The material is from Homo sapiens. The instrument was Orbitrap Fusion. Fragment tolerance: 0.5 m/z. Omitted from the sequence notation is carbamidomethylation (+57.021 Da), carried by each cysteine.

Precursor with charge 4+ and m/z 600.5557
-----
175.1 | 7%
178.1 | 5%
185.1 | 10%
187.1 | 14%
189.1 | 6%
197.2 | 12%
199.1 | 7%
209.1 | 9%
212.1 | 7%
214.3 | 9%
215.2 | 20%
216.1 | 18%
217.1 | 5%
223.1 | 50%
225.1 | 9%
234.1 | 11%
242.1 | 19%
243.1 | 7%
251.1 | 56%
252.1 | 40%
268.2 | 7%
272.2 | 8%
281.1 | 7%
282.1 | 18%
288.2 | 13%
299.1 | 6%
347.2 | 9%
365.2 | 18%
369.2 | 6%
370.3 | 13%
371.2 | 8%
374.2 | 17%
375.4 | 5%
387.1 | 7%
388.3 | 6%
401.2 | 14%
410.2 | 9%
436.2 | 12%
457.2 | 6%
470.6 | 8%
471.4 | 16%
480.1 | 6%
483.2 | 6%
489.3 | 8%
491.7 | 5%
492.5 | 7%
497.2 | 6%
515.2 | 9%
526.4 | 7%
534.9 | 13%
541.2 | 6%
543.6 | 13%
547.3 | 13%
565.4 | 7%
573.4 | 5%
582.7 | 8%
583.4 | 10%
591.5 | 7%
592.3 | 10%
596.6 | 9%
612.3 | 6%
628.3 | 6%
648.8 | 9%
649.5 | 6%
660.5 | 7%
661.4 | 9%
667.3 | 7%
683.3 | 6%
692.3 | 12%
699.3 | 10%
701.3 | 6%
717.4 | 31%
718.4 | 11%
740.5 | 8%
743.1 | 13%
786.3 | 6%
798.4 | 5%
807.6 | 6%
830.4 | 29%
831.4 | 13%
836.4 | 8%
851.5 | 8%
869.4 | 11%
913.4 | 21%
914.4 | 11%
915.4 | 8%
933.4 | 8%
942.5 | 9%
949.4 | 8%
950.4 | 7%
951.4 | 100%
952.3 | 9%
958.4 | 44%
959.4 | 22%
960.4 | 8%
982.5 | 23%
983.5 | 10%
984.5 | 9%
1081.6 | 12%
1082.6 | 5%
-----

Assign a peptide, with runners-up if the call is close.
LTADPGGSSETSSQVLENHTK[Label:13C(6)15N(2)]PK[Label:13C(6)15N(2)] (prob. 0.99)

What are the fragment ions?
187.1 a2, 197.2 b2-H2O, 215.2 b2, 234.1 y2-H2O, 268.2 b3-H2O, 370.3 y3-H2O, 401.2 b4, 471.4 y4-H2O, 489.3 y4, 612.3 b7, 648.8 y11++, 692.3 y12++, 699.3 b8, 740.5 y6, 743.1 y13++, 786.3 b9, 807.6 y14++, 830.4 b17++, 869.4 y7, 951.4 y18++, 982.5 y8, 983.5 y8 isotope, 1081.6 y9, 1082.6 y9 isotope

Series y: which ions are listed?
y4, y6, y7, y8, y9, y11, y12, y13, y14 and y18.

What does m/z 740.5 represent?
m/z: 740.5 | Ion: y6 | Description: the last 6 residues (NHTKPK), charge 1+

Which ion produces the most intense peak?
The signal at m/z 951.4 corresponds to y18++, namely the last 18 residues (GGSSETSSQVLENHTKPK), charge 2+.

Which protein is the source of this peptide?
DNA repair protein complementing XP-C cells (XPC, Q01831), residues 339 to 361.